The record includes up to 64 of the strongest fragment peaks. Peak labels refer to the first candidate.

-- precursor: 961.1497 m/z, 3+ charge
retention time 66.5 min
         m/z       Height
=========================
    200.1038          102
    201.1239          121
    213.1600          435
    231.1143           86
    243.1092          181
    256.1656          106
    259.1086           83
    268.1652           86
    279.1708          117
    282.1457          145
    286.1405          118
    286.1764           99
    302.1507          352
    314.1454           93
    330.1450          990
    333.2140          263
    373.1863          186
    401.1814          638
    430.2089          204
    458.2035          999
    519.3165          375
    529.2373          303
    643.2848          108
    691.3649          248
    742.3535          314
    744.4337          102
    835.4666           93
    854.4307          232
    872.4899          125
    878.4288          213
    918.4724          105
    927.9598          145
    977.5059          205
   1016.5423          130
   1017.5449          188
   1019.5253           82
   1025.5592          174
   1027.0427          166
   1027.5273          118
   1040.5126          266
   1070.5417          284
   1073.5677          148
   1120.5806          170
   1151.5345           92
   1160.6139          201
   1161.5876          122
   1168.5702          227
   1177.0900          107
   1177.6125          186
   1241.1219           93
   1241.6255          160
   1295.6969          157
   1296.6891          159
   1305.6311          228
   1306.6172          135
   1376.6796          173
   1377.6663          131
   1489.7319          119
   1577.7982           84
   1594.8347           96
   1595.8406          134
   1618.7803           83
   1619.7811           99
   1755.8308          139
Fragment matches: 333.2140: y3 +SVK; 519.3165: y5 +SV; 691.3649: y7 +GD; 854.4307: y8 +Y; 1040.5126: y9 +W; 1168.5702: y10 +Q; 1305.6311: y11 +H; 1376.6796: y12 +A; 1489.7319: y13 +L; 1618.7803: y14 +E; 1755.8308: y15 +H; 878.4288: y15++; 927.9598: y16++ +V; 977.5059: y17++ +V; 1027.0427: y18++ +V; 1070.5417: y19++ +S; 1177.0900: y21++ +NV; 1241.1219: y23++ +GA; 259.1086: b2 +[-17.0265]-QF; 330.1450: b3 +A; 401.1814: b4 +A; 458.2035: b5 +G; 529.2373: b6 +A; 643.2848: b7 +N; 742.3535: b8 +V; 1027.5273: b11 +SVV; 1151.5345: y10-NH3; 231.1143: a2; 302.1507: a3; 373.1863: a4; 430.2089: a5; 200.1038: internal-AAG; 243.1092: internal-GAN; 268.1652: internal-VSV-H2O; 286.1764: internal-VSV; 314.1454: internal-AGAN; 1241.6255: y23++ 13C; 1619.7811: y14 13C
Best candidate: [-17.0265]-QFAAGANVSVVVHELAHQWYGDSVSVK
Est. probability: 99%
PTMs: cyclisation to pyroglutamate on the N-terminus
Theoretical neutral mass: 2880.4195 Da
Precursor mass error: +2.7 ppm
Cleavages seen: 21 of 26
Measured neutral mass: 2880.427 Da
Residues whose order the peaks leave open: Q1-F2, G21-D22, S23-V24, S25-K27

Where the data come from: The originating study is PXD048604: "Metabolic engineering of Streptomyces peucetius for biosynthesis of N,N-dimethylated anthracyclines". This one is from Streptomyces peucetius subsp. caesius. The digest was prepared with trypsin. MS/MS on Q Exactive HF, fragmentation by HCD.